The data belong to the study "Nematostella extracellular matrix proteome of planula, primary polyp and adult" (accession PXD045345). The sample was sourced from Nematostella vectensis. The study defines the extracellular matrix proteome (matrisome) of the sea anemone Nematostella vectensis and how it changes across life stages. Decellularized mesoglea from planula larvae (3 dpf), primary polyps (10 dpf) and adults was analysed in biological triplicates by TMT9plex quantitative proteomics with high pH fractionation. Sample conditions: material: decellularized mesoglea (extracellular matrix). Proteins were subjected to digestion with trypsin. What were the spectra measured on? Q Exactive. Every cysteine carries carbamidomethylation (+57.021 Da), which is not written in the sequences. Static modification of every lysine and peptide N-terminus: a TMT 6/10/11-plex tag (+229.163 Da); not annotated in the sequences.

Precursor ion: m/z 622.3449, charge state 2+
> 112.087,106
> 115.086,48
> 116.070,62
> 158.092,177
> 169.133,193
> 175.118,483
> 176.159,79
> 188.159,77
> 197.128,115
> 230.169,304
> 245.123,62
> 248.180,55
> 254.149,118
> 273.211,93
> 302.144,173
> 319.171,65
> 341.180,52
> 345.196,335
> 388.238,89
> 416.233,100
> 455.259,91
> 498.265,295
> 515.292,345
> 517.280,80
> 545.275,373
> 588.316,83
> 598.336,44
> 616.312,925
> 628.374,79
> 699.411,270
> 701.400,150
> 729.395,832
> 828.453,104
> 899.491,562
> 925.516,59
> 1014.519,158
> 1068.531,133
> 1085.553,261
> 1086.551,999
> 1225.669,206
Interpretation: DAEAIPVGSR [0.99]
Modified residues: only the fixed ones
Matched intensity: 74%
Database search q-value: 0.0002
Protein match: CAP-Gly domain-containing protein (NEMVEDRAFT_v1g186704, A7S7S7)
Species: Nematostella vectensis
Neutral mass: 1242.675 Da
Identified fragments: 616.312 = b4; 729.395 = b5; 899.491 = y9; 175.118 = y1; 545.275 = b3; 515.292 = y5; 345.196 = b1; 230.169 = intact tag; 498.265 = y5-NH3; 699.411 = y7; 169.133 = int. PV-CO; 158.092 = y1-NH3; 302.144 = y3-NH3; 701.400 = a5; 254.149 = int. PVG; 197.128 = int. PV; 112.087 = R-NH3 immonium; 828.453 = y8; 416.233 = b2; 388.238 = a2; 588.316 = a4; 517.280 = a3; 628.374 = y6; 319.171 = y3; 245.123 = y2-NH3; 925.516 = b7; 341.180 = int. PVGS